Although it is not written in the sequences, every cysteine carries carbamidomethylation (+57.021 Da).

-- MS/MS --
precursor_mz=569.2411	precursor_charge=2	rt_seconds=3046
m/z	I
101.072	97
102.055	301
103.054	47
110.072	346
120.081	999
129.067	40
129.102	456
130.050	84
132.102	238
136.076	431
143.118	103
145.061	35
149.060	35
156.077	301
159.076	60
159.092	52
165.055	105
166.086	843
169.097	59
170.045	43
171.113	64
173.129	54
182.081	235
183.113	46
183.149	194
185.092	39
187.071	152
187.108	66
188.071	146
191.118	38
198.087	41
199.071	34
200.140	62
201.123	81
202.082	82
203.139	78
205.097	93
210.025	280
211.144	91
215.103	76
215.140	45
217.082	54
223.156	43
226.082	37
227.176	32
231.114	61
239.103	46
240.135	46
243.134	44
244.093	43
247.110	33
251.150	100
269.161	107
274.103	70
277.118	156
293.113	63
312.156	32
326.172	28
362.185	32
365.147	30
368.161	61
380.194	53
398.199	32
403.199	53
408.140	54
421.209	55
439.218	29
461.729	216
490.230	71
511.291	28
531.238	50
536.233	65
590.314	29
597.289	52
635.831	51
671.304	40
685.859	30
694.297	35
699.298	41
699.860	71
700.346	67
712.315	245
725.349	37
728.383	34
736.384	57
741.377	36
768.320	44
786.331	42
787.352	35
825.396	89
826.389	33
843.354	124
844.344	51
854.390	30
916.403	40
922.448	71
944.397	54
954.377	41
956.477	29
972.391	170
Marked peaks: y1 +F 166.086, b3 +KYE 421.209, b4 +D 536.233, b5 +Y 699.298, b6 +S 786.331, b7 +G 843.354, b8 +E 972.391, y2-H2O 277.118, b3-H2O 403.199, b6-H2O 768.320, b8-H2O 954.377, a5 671.304, a8 944.397, SGE internal 274.103, YED internal 408.140, immonium E 102.055, immonium F 120.081, immonium Y 136.076
Sequences that fit:
1. KYEDYSGEF - high
Mods: none
Formula: C52H68N10O19
Intensity explained: 35%
Backbone bonds with an ion: 6 of 8
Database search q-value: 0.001
Source protein: Dedicator of cytokinesis protein 9 (DOCK9, Q9BZ29)
Position in protein: 127-135
Species: Homo sapiens
Observed mass: 1136.468 Da

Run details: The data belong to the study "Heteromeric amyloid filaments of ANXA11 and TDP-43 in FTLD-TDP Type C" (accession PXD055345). In terms of species, the sample is from Homo sapiens. Conditions of this sample: material: prefrontal cortex, sarkosyl-insoluble filament extract; clinical group: FTLD-TDP type C; extract: sarkosyl-insoluble, chymotrypsin digest; fraction: 1. Protease for the digest: chymotrypsin. Data were collected with HCD fragmentation on Q Exactive Plus.